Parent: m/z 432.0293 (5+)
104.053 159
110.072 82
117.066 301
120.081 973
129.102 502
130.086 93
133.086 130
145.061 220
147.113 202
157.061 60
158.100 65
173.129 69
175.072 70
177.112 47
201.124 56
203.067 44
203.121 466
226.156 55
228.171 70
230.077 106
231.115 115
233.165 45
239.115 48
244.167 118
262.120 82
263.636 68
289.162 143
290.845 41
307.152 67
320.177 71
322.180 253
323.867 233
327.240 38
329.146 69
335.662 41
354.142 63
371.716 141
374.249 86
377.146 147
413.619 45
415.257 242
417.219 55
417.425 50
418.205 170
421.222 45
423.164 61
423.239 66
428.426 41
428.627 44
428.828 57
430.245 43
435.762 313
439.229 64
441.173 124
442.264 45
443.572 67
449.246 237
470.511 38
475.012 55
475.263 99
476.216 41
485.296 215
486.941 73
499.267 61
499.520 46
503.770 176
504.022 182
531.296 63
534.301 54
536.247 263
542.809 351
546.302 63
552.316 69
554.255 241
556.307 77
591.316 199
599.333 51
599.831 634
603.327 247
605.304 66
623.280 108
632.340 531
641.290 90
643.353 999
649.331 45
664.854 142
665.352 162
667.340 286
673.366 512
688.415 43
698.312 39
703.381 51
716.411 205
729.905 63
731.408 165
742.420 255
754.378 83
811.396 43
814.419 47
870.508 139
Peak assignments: y2 +NR at 289.16; y3 +E at 418.21; y4 +K at 546.30; y5 +P at 643.35; y5 2+ at 322.18; y6 +V at 742.42; y6 2+ at 371.72; y7 2+ +K at 435.76; y7 3+ at 290.85; y8 2+ +V at 485.30; y8 3+ at 323.87; y9 2+ +D at 542.81; y10 2+ +N at 599.83; y11 2+ +F at 673.37; y11 3+ at 449.25; y12 2+ +I at 729.91; y12 3+ at 486.94; y15 3+ +HSL at 599.33; b2 +GS at 145.06; b7 at 698.31; b8 +I at 811.40; y9-NH3 2+ at 534.30; y10-NH3 2+ at 591.32; y11-NH3 2+ at 664.85; a2 at 117.07; parent-H2O 5+ at 428.43; parent-NH3 5+ at 428.63; int(SL-CO) at 173.13; int(SD-CO) at 175.07; int(SL) at 201.12; int(SD) at 203.07; int(PK) at 226.16; int(VK) at 228.17; int(ND) at 230.08; int(TH) at 239.12; int(FN) at 262.12; int(VKV) at 327.24; int(NDV) at 329.15; int(DTH) at 354.14; int(FND) at 377.15; int(THSL) at 439.23; int(SDTH) at 441.17; int(DVKV) at 442.26; int(FNDV) at 476.22; immonium H at 110.07; immonium F at 120.08; parent-NH3 5+ isotope at 428.83; y11-NH3 2+ isotope at 665.35
Candidate peptides:
* GSDTHSLIFNDVKVPKENR (99%)
PTMs: none
Calculated monoisotopic mass: 2155.1022 Da
Backbone bonds with an ion: 13 of 18
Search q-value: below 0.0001
From protein: Cyclohex-1-ene-1-carbonyl-CoA dehydrogenase (Celly_2036, F0RDU7)
Location: 206-224
Measured neutral mass: 2155.110 Da
Residues the ladder does not order: G1-S2, D3-T4, H5-L7, N18-R19

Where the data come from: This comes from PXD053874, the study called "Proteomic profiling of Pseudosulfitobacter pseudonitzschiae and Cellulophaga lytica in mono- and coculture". Species in the dataset: Cellulophaga lytica and Pseudosulfitobacter pseudonitzschiae. Recorded for this sample: material: cells from agar colonies; medium: RMAR agar (1.2% agar). The peptides result from digestion with trypsin. Run on Orbitrap Exploris 480, fragmented with HCD.